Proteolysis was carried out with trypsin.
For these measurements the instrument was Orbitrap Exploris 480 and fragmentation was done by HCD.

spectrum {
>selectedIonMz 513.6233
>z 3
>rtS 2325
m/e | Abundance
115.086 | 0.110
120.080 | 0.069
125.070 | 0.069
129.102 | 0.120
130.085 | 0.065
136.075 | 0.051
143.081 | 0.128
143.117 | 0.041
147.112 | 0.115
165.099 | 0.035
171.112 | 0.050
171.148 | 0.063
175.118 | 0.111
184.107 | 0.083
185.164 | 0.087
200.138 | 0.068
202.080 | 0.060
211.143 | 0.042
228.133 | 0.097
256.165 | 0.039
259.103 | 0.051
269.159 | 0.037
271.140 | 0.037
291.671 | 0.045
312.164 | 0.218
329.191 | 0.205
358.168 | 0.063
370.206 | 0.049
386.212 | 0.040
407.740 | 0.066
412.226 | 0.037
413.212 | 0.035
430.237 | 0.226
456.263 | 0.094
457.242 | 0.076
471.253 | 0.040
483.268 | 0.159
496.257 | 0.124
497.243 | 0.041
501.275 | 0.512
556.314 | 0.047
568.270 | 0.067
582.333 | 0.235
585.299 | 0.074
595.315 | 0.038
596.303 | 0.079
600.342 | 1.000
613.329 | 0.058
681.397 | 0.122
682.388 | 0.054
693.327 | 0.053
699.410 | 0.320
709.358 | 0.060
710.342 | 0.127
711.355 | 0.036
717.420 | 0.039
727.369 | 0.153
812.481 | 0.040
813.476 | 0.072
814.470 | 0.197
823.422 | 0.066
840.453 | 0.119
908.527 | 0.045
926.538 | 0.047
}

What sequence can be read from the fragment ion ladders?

Precursor m/z 513.6233, charge 3+, neutral mass 1537.848 Da.

Reading from the C-terminal end, the y series starts at water plus a proton (19.018):
y1 175.118: +156.100 = R
y3 329.191: +154.073 = a gap that fits G + P (order open)
y4 430.237: +101.046 = T
y5 501.275: +71.038 = A
y6 600.342: +99.067 = V
y7 699.410: +99.068 = V
y9 926.538: +227.128 = a gap that fits A + R, or L/I + N, or Q + V (order open)
What is left from the last y ion to MH+: 612.32 = a gap (residues unknown)

b series | from N-terminus | start H+ (1.007):
b2 143.081: +142.074 = a gap consistent with A + A
b3 256.165: +113.084 = L/I
b4 370.206: +114.041 = N
b5 457.242: +87.036 = S
b ion 613.329: +156.087 = a gap that fits R, or G + V (order open)
b ion 727.369: +114.040 = N
b ion 840.453: +113.084 = L/I

Reading, N- to C-terminus: [142.074 Da]LNS[156.087 Da]NLVVAT[154.073 Da]R (unresolved stretches are given as masses). Leu and Ile weigh the same, so both are written L.

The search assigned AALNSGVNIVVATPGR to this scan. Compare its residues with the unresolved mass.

142.074: AA, 142.074 by calculation
156.087: GV, 156.090 by calculation
154.073: PG, 154.074 by calculation
Whole peptide: calculated 1537.858 Da, measured 1537.848.

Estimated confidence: 99%
Peaks accounted for: {"a_2": 115.086, "b_2-H2O": 125.070, "b_2": 143.081, "internal-VA-CO": 143.117, "y_3++": 165.099, "internal-VA": 171.112, "y_1": 175.118, "internal-LN-CO": 200.138, "internal-NS": 202.080, "internal-LN": 228.133, "b_3": 256.165, "internal-NSG": 259.103, "internal-GVN": 271.140, "y_6-H2O++": 291.671, "y_3-NH3": 312.164, "y_3": 329.191, "internal-NSGV": 358.168, "b_4": 370.206, "y_4-H2O": 412.226, "y_4-NH3": 413.212, "y_4": 430.237, "b_5": 457.242, "y_5-H2O": 483.268, "y_5": 501.275, "y_6-H2O": 582.333, "b_7-H2O": 595.315, "b_7-NH3": 596.303, "y_6": 600.342, "b_7": 613.329, "y_7-H2O": 681.397, "y_7-NH3": 682.388, "y_7": 699.410, "b_8-H2O": 709.358, "b_8-NH3": 710.342, "b_8": 727.369, "b_9-NH3": 823.422, "b_9": 840.453, "y_9-H2O": 908.527, "y_9": 926.538}